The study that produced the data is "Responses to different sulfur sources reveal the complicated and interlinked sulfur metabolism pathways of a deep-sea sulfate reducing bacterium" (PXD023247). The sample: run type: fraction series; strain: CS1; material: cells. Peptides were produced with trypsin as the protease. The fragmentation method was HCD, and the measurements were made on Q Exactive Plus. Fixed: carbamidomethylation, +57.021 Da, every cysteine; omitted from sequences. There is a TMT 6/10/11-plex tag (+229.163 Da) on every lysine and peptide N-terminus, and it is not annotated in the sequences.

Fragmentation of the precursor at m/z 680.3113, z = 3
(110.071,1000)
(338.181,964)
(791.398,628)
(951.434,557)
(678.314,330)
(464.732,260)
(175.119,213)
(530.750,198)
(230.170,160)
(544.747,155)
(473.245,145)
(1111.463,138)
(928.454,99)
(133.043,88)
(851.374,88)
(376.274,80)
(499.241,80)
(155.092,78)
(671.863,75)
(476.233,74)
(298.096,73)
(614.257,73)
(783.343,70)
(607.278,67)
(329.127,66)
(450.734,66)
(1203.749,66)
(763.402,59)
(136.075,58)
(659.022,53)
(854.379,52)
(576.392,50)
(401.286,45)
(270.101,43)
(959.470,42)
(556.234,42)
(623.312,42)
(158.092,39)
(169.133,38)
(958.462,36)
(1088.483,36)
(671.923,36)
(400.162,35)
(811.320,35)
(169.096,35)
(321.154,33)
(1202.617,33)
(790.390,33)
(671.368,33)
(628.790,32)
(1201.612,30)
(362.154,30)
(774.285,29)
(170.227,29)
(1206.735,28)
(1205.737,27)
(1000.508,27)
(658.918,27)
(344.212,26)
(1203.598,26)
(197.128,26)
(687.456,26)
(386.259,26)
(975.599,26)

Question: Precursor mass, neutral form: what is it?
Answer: It comes to 2037.912 Da, via (m/z − 1.00728) × 3.

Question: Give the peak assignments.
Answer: 175.119 y1; 338.181 y2; 623.312 y5; 783.343 y6; 854.379 y7; 951.434 y8; 1111.463 y9; 556.234 y9++; 476.233 b2; 607.278 b3; 678.314 b4; 791.398 b5; 928.454 b6; 464.732 b6++; 1088.483 b7; 544.747 b7++; 628.790 b9++; 851.374 b13++; 158.092 y1-NH3; 321.154 y2-NH3; 763.402 a5; 169.096 int. PA; 270.101 int. HC-CO; 298.096 int. HC; 329.127 int. CPA; 400.162 int. PACA; 614.257 int. PACAVD; 110.071 H immonium; 133.043 C(cam) immonium; 136.075 Y immonium; 230.170 whole tag

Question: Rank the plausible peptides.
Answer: MDMALHCPACAVDYR [99%]

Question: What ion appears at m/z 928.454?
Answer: m/z 928.454 = b6; the first 6 residues (MDMALH), charge 1+.

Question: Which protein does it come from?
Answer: PLP-dependent lyase/thiolase (E8L03_10565, A0ABX6NIB1), residues 1 to 15 (not unique: other genes encoding it, 1).

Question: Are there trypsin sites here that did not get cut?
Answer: No.

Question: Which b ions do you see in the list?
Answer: b2, b3, b4, b5, b6, b7, b9 and b13.